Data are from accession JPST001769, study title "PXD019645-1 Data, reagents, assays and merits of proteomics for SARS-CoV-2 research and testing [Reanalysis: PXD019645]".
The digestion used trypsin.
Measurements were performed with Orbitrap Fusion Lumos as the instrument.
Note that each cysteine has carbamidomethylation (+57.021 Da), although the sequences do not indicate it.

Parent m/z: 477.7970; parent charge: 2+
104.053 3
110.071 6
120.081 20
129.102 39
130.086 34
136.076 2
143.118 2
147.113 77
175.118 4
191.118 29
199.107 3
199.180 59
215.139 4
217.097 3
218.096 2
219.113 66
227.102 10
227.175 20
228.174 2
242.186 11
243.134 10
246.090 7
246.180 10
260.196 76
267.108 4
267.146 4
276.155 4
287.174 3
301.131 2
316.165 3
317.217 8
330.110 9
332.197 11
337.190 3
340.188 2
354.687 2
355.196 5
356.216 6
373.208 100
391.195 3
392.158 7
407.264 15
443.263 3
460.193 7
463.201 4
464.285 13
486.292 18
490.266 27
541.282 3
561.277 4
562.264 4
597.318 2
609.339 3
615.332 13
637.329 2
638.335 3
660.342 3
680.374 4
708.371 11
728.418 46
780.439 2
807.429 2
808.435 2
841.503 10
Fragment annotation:
y1-H2O	129.102
y1-NH3	130.086
y1	147.113
internal PE-CO	199.107
a2	199.180
internal LE-CO	215.139
internal PE	227.102
b2	227.175
internal LE	243.134
y2	276.155
internal EIP	340.188
y3-H2O	355.196
internal LLE	356.216
y3	373.208
y4	486.292
y5-H2O	597.318
y5	615.332
y6	728.418
y7	841.503
Candidates, best first:
1. LLLEIPEK, very high
Modified residues: none
Formula: C45H79N9O13
Error: -0.3 ppm
Intensity explained: 53%
Bond coverage: 7 of 7
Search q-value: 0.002
Precursor neutral mass: 953.579 Da
Residues whose order the peaks leave open: none